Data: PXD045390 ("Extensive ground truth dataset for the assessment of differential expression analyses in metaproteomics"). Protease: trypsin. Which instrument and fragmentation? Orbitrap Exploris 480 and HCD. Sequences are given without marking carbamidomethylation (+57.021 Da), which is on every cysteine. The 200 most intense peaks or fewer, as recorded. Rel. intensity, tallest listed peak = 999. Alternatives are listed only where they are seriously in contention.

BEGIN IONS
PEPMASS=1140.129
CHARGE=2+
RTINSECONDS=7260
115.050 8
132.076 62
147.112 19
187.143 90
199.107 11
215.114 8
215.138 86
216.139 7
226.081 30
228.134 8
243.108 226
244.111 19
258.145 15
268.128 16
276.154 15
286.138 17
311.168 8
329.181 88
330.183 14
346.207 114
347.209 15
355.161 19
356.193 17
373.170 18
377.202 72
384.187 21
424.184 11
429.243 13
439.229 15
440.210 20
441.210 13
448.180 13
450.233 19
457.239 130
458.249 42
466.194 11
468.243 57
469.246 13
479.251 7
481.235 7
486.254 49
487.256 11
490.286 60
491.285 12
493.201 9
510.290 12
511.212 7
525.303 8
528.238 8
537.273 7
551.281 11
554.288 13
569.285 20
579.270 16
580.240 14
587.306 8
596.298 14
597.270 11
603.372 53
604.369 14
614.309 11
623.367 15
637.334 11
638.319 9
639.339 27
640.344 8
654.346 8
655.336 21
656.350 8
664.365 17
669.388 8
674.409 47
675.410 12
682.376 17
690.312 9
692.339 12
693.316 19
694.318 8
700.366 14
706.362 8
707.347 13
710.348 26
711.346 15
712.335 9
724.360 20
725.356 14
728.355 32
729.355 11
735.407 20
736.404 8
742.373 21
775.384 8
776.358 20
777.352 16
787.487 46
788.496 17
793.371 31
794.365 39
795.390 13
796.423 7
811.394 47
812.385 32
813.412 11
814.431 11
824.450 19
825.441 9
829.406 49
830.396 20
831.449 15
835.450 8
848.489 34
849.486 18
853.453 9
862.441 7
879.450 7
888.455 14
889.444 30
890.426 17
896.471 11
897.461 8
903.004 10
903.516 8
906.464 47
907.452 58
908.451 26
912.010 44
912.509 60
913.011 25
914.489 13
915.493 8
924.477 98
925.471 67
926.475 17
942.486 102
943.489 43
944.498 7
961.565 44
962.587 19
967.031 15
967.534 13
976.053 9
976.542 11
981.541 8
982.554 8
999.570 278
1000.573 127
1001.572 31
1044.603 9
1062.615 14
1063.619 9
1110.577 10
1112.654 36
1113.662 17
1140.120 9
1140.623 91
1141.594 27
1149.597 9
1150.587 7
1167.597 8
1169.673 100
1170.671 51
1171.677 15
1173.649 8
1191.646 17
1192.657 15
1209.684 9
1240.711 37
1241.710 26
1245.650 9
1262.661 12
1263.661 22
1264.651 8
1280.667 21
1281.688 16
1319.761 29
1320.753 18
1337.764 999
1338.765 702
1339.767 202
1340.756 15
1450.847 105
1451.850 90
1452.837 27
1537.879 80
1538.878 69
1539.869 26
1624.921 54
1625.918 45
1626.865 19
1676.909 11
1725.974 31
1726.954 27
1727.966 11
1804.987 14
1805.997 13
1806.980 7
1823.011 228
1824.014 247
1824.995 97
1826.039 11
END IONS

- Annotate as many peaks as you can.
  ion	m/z
y1 +K	147.11
y2 +E	276.15
y3 +T	377.20
y4 +L	490.29
y5 +L	603.37
y6 +A	674.41
y7 +L	787.49
y9 +PD	999.57
y10 +L	1112.65
y11 +G	1169.67
y12 +A	1240.71
y13 +P	1337.76
y13^2	669.39
y14 +L	1450.85
y15 +S	1537.88
y16 +S	1624.92
y17 +T	1725.97
y18 +P	1823.01
y18^2	912.01
b2 +TI	215.14
b3 +N	329.18
b4 +Q	457.24
b5 +P	554.29
b6 +T	655.34
b7 +S	742.37
b8 +S	829.41
b9 +L	942.49
b11 +PA	1110.58
b12 +G	1167.60
y2-18	258.15
y13-18	1319.76
y18-18	1804.99
y18-18^2	903.00
y19-18^2	967.03
b3-18	311.17
b4-18	439.23
b4-17	440.21
b6-18	637.33
b6-17	638.32
b7-18	724.36
b8-18	811.39
b9-18	924.48
b12-18	1149.60
b13-18	1262.66
b13-17	1263.66
a2	187.14
a4	429.24
a9	914.49
parent^2	1140.12
internal-PT	199.11
internal-NQ-28	215.11
internal-IN	228.13
internal-NQ	243.11
internal-PTS-18	268.13
internal-PTS	286.14
internal-INQ	356.19
internal-PTSS	373.17
internal-NQPT	441.21
internal-PTSSL	486.25
internal-PDLAL	510.29
internal-PAGLPD	551.28
b2 iso1	216.14
internal-NQ iso1	244.11
b3 iso1	330.18
internal-PTSSL iso1	487.26
y4 iso1	491.29
y6 iso1	675.41
y7 iso1	788.50
y18^2 iso1	912.51
y18^2 iso2	913.01
a9 iso1	915.49
b9 iso1	943.49
b9 iso2	944.50
y19-18^2 iso1	967.53
y9 iso1	1000.57
y9 iso2	1001.57
y10 iso1	1113.66
y11 iso1	1170.67
y11 iso2	1171.68
y12 iso1	1241.71
y13-18 iso1	1320.75
y13 iso1	1338.77
y13 iso2	1339.77
y14 iso1	1451.85
y15 iso1	1538.88
y15 iso2	1539.87
y16 iso1	1625.92
y18-18 iso1	1806.00
y18 iso1	1824.01

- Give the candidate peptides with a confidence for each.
  - TINQPTSSLPAGLPDLALLTEK - firm, 99%

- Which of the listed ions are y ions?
  y1, y2, y3, y4, y5, y6, y7, y9, y10, y11, y12, y13, y14, y15, y16, y17 and y18.

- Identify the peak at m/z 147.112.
  The ion y1 gives the peak at m/z 147.112; it corresponds to the last residue (K), charge 1+.